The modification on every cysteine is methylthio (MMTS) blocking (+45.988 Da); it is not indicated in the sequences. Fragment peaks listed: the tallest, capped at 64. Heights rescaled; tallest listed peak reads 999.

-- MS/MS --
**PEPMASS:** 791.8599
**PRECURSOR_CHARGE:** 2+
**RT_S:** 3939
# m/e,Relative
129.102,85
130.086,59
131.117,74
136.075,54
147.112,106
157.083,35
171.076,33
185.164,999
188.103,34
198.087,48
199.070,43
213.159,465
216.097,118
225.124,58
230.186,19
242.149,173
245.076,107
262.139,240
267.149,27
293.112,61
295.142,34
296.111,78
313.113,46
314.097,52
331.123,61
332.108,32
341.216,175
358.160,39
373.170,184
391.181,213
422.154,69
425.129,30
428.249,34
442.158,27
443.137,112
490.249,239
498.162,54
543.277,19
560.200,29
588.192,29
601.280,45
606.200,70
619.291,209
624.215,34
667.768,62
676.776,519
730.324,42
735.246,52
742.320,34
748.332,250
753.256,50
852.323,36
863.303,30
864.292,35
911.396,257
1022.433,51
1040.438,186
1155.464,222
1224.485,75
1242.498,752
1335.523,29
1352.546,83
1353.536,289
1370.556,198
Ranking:
1. VLQSDEYEEVEDK | 99%
Modified residues: none
Elemental formula: C67H103N15O29
Theoretical neutral mass: 1581.7046 Da
Precursor mass error: +0.4 ppm
Organism: Homo sapiens
Neutral mass: 1581.705 Da
What each peak is:
- y1-H2O, 129.102
- y1-NH3, 130.086
- immonium Y, 136.075
- y1, 147.112
- a2, 185.164
- internal-QS-CO, 188.103
- internal-QS-H2O, 198.087
- b2, 213.159
- internal-QS, 216.097
- internal-LQ, 242.149
- internal-DE, 245.076
- y2, 262.139
- internal-EY, 293.112
- internal-QSD-H2O, 313.113
- internal-SDE-H2O, 314.097
- internal-QSD, 331.123
- internal-SDE, 332.108
- b3, 341.216
- internal-EEV, 358.160
- y3-H2O, 373.170
- y3, 391.181
- internal-EYE, 422.154
- b4, 428.249
- y4, 490.249
- b5, 543.277
- y5-H2O, 601.280
- y5, 619.291
- y11-H2O++, 676.776
- y6-H2O, 730.324
- y12++, 742.320
- y6, 748.332
- y7, 911.396
- y8-H2O, 1022.433
- y8, 1040.438
- y9, 1155.464
- y10-H2O, 1224.485
- y10, 1242.498
- y11-H2O, 1352.546
- y11-NH3, 1353.536
- y11, 1370.556

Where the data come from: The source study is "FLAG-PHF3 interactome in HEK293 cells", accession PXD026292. Taxonomy: Homo sapiens. Sample details: strain: HEK293T; material: cells (anti-FLAG immunoprecipitate); time: 48 h after transfection; extract: glycine eluate, trypsin digest. enzyme=trypsin. Instrument and fragmentation method: Q Exactive, HCD.